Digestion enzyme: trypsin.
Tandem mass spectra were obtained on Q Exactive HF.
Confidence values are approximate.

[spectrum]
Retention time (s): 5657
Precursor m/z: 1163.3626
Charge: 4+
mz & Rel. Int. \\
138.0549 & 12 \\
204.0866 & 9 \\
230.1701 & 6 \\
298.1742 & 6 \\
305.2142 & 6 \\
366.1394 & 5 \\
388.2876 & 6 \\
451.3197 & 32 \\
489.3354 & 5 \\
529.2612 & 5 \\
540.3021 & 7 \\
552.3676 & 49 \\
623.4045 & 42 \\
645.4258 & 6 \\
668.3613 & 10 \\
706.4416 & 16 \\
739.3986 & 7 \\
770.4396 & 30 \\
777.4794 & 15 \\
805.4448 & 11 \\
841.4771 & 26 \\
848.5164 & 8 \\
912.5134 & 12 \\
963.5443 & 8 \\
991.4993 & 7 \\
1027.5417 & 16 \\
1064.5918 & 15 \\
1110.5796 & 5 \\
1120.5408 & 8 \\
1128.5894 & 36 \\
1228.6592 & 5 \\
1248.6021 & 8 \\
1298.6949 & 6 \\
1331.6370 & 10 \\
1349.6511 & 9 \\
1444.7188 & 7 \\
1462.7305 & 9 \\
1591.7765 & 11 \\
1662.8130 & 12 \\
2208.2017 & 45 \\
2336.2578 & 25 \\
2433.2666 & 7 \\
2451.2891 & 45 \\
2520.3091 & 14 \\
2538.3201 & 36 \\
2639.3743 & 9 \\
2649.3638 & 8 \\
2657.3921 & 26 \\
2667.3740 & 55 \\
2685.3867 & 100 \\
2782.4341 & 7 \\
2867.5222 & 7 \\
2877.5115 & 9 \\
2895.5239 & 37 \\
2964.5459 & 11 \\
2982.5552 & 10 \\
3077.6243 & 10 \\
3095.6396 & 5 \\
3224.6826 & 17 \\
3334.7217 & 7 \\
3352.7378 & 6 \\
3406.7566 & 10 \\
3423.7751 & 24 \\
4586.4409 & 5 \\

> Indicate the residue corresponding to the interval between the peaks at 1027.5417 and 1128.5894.
Difference 101.0477, in line with threonine (T) (residue mass 101.0477).

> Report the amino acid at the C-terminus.
The residue is lysine (K).

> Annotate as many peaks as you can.
298.1742 = PIS internal, 305.2142 = cleaved tag, 451.3197 = y1, 540.3021 = PISLE internal, 552.3676 = y2, 623.4045 = y3, 668.3613 = PISLEQ internal, 706.4416 = y4-CH4SO, 770.4396 = y4, 777.4794 = y5-CH4SO, 805.4448 = b4, 841.4771 = y5, 848.5164 = y6-CH4SO, 912.5134 = y6, 963.5443 = y7-CH4SO, 991.4993 = b6, 1027.5417 = y7, 1064.5918 = y8-CH4SO, 1110.5796 = y8-H2O, 1120.5408 = b7, 1128.5894 = y8, 1248.6021 = b8, 1298.6949 = y10, 1331.6370 = b9-H2O, 1349.6511 = b9, 1444.7188 = b10-H2O, 1462.7305 = b10, 1591.7765 = b11, 1662.8130 = b12, 2208.2017 = b14, 2336.2578 = b15, 2433.2666 = b16-H2O, 2451.2891 = b16, 2520.3091 = b17-H2O, 2538.3201 = b17, 2657.3921 = a18, 2667.3740 = b18-H2O, 2685.3867 = b18, 2782.4341 = b19, 2867.5222 = a20, 2877.5115 = b20-H2O, 2895.5239 = b20, 2964.5459 = b21-H2O, 2982.5552 = b21, 3077.6243 = b22-H2O, 3095.6396 = b22, 3224.6826 = b23, 3334.7217 = b24-H2O, 3352.7378 = b24, 3406.7566 = b25-NH3, 3423.7751 = b25

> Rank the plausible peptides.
{"EDQK(tmtpro)GEEQTIEALK(tmtpro)QDSFPISLEQAVTDAAM(ox)ATK(tmtpro)": 0.99}

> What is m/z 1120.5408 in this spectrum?
The peak at m/z 1120.5408 belongs to b7, i.e. the first 7 residues (EDQKGEE), charge 1+.